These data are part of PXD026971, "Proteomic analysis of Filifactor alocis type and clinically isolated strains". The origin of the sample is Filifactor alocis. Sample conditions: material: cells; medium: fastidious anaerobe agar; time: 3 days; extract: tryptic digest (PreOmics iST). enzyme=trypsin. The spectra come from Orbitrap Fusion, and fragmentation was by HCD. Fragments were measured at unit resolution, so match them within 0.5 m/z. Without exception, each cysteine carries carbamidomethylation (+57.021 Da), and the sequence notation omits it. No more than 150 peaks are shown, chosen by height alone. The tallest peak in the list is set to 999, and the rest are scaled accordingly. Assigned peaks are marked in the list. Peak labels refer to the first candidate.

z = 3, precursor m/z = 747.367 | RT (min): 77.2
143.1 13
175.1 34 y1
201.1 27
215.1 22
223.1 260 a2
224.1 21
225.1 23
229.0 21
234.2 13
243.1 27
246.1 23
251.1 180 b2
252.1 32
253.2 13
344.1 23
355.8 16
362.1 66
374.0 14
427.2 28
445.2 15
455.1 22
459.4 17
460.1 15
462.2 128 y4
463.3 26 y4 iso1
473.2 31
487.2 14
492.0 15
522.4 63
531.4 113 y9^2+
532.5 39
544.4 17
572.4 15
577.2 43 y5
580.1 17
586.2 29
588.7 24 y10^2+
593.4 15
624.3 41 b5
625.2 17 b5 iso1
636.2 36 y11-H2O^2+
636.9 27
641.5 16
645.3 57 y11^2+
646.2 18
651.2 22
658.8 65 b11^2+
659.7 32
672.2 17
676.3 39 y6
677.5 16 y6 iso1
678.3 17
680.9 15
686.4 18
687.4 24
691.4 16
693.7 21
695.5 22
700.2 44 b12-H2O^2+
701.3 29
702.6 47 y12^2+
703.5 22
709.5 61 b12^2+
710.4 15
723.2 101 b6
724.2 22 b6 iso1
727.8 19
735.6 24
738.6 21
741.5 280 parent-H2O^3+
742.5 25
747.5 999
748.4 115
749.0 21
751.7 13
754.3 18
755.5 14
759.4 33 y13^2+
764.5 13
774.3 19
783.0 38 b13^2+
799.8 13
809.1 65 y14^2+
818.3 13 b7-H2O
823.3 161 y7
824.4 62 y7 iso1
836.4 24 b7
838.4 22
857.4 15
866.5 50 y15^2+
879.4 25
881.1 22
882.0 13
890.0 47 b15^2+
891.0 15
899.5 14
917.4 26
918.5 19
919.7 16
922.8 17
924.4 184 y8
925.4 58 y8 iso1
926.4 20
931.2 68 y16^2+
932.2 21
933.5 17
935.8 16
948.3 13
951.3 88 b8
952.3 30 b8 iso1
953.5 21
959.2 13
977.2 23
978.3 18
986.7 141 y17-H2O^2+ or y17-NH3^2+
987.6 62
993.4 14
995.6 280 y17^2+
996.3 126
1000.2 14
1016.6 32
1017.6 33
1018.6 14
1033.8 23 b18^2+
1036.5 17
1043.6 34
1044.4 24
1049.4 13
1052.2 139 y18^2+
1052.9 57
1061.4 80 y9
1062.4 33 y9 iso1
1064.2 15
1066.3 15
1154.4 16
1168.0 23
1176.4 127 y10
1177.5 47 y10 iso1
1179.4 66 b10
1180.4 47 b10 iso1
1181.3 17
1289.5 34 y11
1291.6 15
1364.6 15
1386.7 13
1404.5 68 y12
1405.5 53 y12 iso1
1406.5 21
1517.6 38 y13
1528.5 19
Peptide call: HIEEDVIDIDHTFVDSSLR
Confidence in the match: 99%
Also possible: none in contention
Mods: none; Chemical formula: C97H150N26O35; Bond coverage: 16 of 18; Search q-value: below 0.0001; Taxon: Filifactor alocis; Observed mass: 2239.079 Da; Residues the ladder does not order: S16-L18